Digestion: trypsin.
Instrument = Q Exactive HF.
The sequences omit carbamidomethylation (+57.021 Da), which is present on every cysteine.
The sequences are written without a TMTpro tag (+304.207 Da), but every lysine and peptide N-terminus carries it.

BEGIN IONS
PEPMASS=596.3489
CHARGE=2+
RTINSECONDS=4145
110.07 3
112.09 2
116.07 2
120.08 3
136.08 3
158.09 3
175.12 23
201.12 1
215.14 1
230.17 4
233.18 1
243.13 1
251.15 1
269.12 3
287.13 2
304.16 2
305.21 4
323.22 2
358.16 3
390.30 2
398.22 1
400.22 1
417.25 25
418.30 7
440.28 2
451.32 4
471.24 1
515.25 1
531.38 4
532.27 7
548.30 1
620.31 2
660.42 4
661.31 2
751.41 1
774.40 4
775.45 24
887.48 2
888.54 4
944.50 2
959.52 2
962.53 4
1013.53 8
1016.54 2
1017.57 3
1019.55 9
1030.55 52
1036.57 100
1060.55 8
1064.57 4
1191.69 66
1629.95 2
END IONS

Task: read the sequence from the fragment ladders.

Precursor m/z = 596.3489, charge = 2+, neutral mass = 1190.683 Da.

Reading the y ions from the C-terminus, with water plus a proton (19.018) as the start:
y1 175.12: +156.10 = R
y2 304.16: +129.04 = E
y3 417.25: +113.09 = L/I
y4 532.27: +115.02 = D
y5 661.31: +129.04 = E
y6 774.40: +113.09 = L/I
Delta mass, final y ion to intact peptide (MH+): 417.29 = L/I with the terminal +304.21

Series: b; read from: N-terminus; start: a proton (1.007):
b1 418.30: +417.29 = L/I with the terminal +304.21
b2 531.38: +113.08 = L/I
b3 660.42: +129.04 = E
b4 775.45: +115.03 = D
b5 888.54: +113.09 = L/I
b6 1017.57: +129.03 = E
Last b ion to MH+ minus water: 156.11 = R

LLEDLER, calculated mass 1190.683 Da, is the peptide that was matched. The ladders do not distinguish L from I.

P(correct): 99%
What each peak is: 112.09 (Imm-R-NH3); 158.09 (y1-NH3); 175.12 (y1); 287.13 (y2-NH3); 304.16 (y2); 305.21 (intact tag); 358.16 (LED internal); 390.30 (a1); 400.22 (y3-NH3); 417.25 (y3); 418.30 (b1); 471.24 (LEDL internal); 515.25 (y4-NH3); 531.38 (b2); 532.27 (y4); 660.42 (b3); 661.31 (y5); 774.40 (y6); 775.45 (b4); 888.54 (b5); 1017.57 (b6); 1191.69 (precursor)